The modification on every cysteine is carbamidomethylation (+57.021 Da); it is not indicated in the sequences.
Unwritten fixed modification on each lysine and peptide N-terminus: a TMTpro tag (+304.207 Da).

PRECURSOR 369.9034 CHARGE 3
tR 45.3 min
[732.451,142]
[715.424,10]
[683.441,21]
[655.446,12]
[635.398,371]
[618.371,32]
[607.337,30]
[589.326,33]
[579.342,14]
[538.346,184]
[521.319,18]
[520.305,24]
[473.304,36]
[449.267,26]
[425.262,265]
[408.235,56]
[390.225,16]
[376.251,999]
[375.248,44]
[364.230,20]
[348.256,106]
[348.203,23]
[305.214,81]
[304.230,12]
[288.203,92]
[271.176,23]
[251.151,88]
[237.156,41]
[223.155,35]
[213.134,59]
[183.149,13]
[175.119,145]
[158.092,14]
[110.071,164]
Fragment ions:
y1+ +R	175.119
y2+ +L	288.203
y3+ +H	425.262
y3++	213.134
y4+ +L	538.346
y5+ +P	635.398
y6+ +P	732.451
b1+ +A	376.251
b2+ +P	473.304
b4+ +PL	683.441
y1-NH3+	158.092
y2-NH3+	271.176
y3-NH3+	408.235
y4-NH3+	521.319
y5-NH3+	618.371
y6-NH3+	715.424
a1+	348.256
a4+	655.446
p-NH3+++	364.230
int(LH-CO)	223.155
int(LH)	251.151
int(PLH)	348.203
Imm-H	110.071
tag ion	305.214
Best candidate: APPLHLR
Est. probability: 99%
Close rivals: none found
PTMs: only the fixed ones; Molecular formula: C45[13C]7H87N13[15N]2O11; Mass error: -0.1 ppm; Intensity explained: 92%; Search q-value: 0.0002

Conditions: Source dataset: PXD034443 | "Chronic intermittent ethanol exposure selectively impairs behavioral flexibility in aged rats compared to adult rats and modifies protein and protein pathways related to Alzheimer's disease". Sample species: Rattus norvegicus. Recorded for this sample: material: hippocampus; time: young adult (8 weeks old at start); tmt mix: ethanol gavage and water gavage rats; fraction: 8. Protease used: trypsin. MS/MS acquired on Q Exactive HF.